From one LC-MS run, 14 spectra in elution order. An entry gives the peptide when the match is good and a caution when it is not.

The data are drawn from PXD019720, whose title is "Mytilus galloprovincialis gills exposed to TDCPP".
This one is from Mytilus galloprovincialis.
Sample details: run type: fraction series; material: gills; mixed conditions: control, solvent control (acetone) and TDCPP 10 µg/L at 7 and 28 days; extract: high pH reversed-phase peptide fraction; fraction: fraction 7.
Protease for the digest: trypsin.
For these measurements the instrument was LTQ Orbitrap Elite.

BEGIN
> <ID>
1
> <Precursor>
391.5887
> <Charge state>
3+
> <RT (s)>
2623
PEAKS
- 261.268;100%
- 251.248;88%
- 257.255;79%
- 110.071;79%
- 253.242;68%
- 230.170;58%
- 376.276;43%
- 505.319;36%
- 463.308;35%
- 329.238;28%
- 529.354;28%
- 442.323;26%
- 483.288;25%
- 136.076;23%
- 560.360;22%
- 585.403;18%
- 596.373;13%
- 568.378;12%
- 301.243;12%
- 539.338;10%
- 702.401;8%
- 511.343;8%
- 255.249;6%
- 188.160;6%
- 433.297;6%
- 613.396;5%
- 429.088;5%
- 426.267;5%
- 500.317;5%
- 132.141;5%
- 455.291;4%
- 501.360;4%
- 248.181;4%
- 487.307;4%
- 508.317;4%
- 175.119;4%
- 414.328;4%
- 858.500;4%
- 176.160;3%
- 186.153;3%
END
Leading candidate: [TMT6plex]-RGGLPSK[TMT6plex] (prob. 70%)
Annotated peaks:
| m/z | ion |
|---|---|
| 230.170 | cleaved tag |
| 376.276 | y1 |
| 426.267 | b2-NH3 |
| 463.308 | y2 |
| 483.288 | b3-NH3 |
| 500.317 | b3 |
| 560.360 | y3 |
| 585.403 | a4 |
| 596.373 | b4-NH3 |
| 613.396 | b4 |

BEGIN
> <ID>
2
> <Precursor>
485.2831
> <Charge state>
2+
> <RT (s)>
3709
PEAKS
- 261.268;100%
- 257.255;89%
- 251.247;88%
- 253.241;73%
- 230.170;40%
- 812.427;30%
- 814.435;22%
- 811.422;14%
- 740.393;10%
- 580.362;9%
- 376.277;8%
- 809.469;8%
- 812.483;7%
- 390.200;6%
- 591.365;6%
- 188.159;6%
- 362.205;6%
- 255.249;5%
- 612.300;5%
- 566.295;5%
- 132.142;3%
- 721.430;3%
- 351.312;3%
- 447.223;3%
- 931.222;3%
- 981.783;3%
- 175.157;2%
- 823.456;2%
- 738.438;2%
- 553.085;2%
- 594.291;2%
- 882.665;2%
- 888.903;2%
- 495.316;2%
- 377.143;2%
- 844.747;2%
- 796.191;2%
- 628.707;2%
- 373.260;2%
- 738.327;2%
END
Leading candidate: unassigned

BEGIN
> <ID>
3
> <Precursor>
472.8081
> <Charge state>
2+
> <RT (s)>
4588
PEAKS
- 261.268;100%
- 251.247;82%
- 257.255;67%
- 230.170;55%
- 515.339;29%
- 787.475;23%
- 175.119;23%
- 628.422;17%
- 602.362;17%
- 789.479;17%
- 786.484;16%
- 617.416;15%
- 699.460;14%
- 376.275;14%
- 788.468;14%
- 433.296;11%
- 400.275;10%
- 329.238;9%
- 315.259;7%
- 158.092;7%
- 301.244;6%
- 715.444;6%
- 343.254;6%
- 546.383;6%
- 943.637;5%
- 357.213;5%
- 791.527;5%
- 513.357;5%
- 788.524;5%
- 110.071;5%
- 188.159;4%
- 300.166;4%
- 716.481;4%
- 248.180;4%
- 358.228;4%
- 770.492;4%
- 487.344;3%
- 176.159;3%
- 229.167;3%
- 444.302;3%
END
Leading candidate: [TMT6plex]-ITAIAAR (prob. 85%)
Annotated peaks:
| m/z | ion |
|---|---|
| 158.092 | y1-NH3 |
| 175.119 | y1 |
| 230.170 | cleaved tag |
| 300.166 | y3-NH3 |
| 315.259 | a1 |
| 343.254 | b1 |
| 357.213 | int TAIA |
| 444.302 | b2 |
| 487.344 | a3 |
| 515.339 | b3 |
| 602.362 | y6 |
| 628.422 | b4 |
| 699.460 | b5 |
| 770.492 | b6 |

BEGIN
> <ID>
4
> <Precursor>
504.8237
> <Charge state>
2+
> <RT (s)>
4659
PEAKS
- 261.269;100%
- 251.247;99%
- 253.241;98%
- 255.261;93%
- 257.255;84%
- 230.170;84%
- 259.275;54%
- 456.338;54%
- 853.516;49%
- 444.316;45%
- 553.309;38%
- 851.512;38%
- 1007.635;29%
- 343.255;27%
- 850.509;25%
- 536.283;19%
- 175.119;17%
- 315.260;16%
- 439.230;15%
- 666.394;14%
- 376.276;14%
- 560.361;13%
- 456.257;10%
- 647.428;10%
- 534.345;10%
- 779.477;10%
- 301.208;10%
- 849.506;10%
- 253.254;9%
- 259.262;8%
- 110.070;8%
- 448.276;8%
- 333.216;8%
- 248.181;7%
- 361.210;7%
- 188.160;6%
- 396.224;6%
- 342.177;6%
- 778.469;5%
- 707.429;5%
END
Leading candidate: [TMT6plex]-IIPPPSR (prob. 75%)
Annotated peaks:
| m/z | ion |
|---|---|
| 175.119 | y1 |
| 230.170 | cleaved tag |
| 315.260 | a1 |
| 342.177 | y3-NH3 |
| 343.255 | b1 |
| 439.230 | y4-NH3 |
| 456.257 | y4 |
| 456.338 | b2 |
| 536.283 | y5-NH3 |
| 553.309 | y5 |
| 666.394 | y6 |

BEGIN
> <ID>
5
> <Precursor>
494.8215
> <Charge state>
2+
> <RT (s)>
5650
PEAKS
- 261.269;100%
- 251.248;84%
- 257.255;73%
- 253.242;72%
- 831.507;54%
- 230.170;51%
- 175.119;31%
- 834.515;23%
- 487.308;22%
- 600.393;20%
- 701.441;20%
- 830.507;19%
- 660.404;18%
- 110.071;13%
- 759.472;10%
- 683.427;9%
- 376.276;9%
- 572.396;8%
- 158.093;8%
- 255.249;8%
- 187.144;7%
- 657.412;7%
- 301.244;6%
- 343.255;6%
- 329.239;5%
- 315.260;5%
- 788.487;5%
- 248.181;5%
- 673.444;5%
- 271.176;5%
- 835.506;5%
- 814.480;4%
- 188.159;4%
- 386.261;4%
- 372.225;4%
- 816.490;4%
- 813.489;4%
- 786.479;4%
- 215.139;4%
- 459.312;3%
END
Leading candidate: [TMT6plex]-VGTLTLR (prob. 90%)
Annotated peaks:
| m/z | ion |
|---|---|
| 158.093 | y1-NH3 |
| 175.119 | y1 |
| 230.170 | cleaved tag |
| 271.176 | y2-NH3 |
| 301.244 | a1 |
| 329.239 | b1 |
| 372.225 | y3-NH3 |
| 386.261 | b2 |
| 459.312 | a3 |
| 487.308 | b3 |
| 572.396 | a4 |
| 600.393 | b4 |
| 660.404 | y6 |
| 673.444 | a5 |
| 683.427 | b5-H2O |
| 701.441 | b5 |

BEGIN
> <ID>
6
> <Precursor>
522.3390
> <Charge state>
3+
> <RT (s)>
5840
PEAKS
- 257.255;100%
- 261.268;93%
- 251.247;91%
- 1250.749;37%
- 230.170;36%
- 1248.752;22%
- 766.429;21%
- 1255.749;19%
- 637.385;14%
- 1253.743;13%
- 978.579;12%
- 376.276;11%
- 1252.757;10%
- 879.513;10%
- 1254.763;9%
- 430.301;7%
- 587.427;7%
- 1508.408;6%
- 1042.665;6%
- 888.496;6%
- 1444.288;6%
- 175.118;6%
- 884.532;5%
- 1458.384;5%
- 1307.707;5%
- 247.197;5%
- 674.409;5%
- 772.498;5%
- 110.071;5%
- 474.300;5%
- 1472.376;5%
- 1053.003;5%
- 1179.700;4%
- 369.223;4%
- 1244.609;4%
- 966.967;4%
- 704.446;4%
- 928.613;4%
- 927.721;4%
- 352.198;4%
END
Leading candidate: [TMT6plex]-K[TMT6plex]VLENFK[TMT6plex] (prob. 90%)
Annotated peaks:
| m/z | ion |
|---|---|
| 230.170 | cleaved tag |
| 376.276 | y1 |
| 587.427 | b1 |
| 637.385 | y3 |
| 766.429 | y4 |
| 879.513 | y5 |
| 978.579 | y6 |
| 1042.665 | b5 |

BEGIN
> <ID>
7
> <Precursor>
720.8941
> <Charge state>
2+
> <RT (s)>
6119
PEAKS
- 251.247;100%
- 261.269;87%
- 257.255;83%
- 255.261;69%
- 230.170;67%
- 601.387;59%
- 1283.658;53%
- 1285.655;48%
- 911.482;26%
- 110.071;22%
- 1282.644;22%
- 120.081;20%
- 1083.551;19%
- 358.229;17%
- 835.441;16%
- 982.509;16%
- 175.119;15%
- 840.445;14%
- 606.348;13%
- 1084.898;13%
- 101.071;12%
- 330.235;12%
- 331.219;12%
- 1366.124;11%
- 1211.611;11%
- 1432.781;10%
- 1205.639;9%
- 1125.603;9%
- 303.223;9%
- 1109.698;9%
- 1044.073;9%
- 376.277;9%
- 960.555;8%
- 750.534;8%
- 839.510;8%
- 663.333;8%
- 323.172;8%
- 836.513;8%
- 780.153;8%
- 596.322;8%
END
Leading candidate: [TMT6plex]-QTFFSAQVQR (prob. 90%)
Annotated peaks:
| m/z | ion |
|---|---|
| 101.071 | immonium Q |
| 120.081 | immonium F |
| 175.119 | y1 |
| 230.170 | cleaved tag |
| 330.235 | a1 |
| 358.229 | b1 |
| 606.348 | b3 |
| 835.441 | y7 |
| 840.445 | b5 |
| 911.482 | b6 |
| 982.509 | y8 |
| 1083.551 | y9 |

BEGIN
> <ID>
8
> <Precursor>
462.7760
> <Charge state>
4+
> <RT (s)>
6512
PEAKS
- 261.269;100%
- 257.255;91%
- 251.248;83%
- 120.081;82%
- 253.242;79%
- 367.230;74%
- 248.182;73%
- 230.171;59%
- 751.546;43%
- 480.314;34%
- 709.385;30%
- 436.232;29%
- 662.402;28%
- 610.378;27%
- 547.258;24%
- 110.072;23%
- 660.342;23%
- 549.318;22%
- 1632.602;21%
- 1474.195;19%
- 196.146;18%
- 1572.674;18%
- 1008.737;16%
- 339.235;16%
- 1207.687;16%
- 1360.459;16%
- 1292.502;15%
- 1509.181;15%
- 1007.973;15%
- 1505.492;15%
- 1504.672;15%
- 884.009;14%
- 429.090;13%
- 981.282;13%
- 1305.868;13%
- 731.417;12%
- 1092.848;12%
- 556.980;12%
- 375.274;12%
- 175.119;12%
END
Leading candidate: none found

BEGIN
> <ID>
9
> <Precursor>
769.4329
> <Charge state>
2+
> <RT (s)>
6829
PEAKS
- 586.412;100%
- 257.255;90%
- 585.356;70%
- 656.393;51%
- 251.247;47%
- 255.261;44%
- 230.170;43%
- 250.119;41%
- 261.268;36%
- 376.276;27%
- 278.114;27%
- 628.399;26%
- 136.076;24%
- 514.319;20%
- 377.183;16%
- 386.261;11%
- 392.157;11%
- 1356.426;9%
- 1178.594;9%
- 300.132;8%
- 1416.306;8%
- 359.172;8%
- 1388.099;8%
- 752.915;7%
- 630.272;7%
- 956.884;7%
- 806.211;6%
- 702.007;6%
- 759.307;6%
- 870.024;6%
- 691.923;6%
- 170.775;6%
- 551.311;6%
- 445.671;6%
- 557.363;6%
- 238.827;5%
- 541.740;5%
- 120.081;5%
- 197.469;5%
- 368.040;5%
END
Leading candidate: unknown

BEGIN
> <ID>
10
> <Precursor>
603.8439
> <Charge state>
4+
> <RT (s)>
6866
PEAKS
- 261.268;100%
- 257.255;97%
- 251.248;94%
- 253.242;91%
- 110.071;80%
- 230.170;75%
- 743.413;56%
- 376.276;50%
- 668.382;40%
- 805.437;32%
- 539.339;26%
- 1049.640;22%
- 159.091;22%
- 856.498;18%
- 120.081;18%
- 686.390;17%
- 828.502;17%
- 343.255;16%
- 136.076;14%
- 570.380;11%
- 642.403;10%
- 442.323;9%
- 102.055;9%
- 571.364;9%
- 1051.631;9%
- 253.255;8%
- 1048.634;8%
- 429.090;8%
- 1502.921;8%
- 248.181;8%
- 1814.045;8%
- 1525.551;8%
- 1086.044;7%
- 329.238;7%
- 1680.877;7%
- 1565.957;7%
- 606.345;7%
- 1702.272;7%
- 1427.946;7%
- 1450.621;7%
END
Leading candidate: [TMT6plex]-FK[TMT6plex]DTGFGPTVVHEYK[TMT6plex] (prob. 90%)
Annotated peaks:
| m/z | ion |
|---|---|
| 102.055 | immonium E |
| 110.071 | immonium H |
| 120.081 | immonium F |
| 136.076 | immonium Y |
| 230.170 | cleaved tag |
| 376.276 | y1 |
| 539.339 | y2 |
| 606.345 | b7^2 |
| 668.382 | y3 |
| 805.437 | y4 |

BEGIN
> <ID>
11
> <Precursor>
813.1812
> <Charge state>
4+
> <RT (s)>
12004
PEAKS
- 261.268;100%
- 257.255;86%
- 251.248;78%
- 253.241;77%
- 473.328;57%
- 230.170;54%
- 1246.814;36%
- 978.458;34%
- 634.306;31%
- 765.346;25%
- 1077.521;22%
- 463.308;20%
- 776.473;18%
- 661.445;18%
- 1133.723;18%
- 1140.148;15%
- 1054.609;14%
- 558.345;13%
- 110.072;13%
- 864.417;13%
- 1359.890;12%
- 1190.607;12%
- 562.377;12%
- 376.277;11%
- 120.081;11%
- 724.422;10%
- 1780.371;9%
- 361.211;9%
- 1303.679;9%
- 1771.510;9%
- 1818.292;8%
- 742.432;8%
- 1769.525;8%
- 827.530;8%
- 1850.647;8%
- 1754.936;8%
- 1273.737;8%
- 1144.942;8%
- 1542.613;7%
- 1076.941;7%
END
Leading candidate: [TMT6plex]-AGSIPSLAAGVVC[Carbamidomethyl]GGLMGVGAYQTSQDPK[TMT6plex] (prob. 60%)
Annotated peaks:
| m/z | ion |
|---|---|
| 230.170 | cleaved tag |
| 376.277 | y1 |
| 473.328 | y2 |
| 558.345 | b4 |
| 724.422 | b6-H2O |
| 742.432 | b6 |
| 1054.609 | b10 |
Further peaks fit a co-eluting peptide: [TMT6plex]-MTGDMVNVILK[TMT6plex]DVVSK[TMT6plex], charge 3, m/z 812.81; its peaks: y2 463.308, y3 562.377, b4 634.306, y4 661.445, b5 765.346, y5 776.473, b6 864.417, b7 978.458, b8 1077.521, y6 1133.723, b9 1190.607, y7 1246.814, y8 1359.890

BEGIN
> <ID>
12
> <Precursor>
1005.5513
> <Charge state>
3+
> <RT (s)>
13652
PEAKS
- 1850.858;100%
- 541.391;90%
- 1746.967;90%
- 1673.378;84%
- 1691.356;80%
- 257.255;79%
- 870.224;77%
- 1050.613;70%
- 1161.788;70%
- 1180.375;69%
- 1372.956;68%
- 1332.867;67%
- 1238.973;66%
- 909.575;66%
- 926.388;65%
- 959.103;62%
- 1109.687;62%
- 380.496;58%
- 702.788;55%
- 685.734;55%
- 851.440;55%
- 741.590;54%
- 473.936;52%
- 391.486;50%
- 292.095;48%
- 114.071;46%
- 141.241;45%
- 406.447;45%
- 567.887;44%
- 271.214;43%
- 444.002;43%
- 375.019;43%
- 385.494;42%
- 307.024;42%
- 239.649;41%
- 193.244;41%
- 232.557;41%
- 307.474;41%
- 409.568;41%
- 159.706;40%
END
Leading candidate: not identified

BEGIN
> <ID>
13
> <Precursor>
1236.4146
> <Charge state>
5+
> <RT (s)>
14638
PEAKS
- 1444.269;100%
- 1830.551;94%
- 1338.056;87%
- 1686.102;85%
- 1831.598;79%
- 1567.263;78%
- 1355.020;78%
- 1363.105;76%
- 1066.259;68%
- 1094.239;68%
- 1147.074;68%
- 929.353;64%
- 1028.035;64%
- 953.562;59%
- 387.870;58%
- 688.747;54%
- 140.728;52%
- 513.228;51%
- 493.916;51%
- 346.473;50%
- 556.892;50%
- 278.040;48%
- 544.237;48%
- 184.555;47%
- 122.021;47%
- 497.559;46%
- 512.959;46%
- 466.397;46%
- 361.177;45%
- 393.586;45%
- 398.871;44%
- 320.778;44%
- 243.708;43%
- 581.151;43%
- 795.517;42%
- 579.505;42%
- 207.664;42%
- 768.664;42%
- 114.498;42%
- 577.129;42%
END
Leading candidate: no reliable match

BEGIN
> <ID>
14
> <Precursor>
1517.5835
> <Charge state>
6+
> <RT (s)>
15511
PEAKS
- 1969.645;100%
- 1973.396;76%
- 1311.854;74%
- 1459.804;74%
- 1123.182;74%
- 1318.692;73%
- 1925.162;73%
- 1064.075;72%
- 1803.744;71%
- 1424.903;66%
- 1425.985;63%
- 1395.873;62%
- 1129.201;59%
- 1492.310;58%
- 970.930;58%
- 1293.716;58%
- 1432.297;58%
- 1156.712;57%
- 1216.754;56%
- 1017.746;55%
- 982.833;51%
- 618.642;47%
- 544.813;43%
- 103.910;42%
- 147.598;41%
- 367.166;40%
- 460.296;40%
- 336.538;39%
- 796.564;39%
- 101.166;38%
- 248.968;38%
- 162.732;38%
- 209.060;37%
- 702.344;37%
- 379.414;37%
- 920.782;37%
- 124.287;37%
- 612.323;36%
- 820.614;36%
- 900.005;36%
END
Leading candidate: unassigned